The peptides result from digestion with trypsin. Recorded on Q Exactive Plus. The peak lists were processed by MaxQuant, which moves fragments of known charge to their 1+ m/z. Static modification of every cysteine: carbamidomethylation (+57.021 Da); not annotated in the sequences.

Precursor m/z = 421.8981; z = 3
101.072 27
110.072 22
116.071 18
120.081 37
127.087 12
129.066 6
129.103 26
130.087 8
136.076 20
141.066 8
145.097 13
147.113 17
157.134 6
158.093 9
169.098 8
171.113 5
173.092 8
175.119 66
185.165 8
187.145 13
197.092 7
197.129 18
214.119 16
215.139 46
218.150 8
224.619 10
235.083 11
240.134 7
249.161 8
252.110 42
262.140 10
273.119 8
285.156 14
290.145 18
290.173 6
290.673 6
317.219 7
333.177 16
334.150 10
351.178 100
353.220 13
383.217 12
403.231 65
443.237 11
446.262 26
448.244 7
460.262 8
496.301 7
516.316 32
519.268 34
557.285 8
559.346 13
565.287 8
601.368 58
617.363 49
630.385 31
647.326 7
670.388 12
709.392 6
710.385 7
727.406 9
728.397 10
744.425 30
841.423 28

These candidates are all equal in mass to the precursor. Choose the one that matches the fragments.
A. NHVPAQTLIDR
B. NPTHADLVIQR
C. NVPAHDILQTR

Option A: NHVPAQTLIDR. Matched b and y ions: 10 for A, 1 for B and 4 for C.

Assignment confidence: near certain, 99%
Fragment annotation:
immonium Q: 101.07
immonium H: 110.07
y1-17: 158.09
PA internal: 169.10
y1: 175.12
TL-28 internal: 187.15
VP internal: 197.13
TL internal: 215.14
b4(2+): 224.62
b2-17: 235.08
b2: 252.11
y2-17: 273.12
y2: 290.15
b3-17: 334.15
b3: 351.18
y3: 403.23
y4: 516.32
b5: 519.27
y5: 617.36
b6: 647.33
y6-18: 727.41
y6-17: 728.40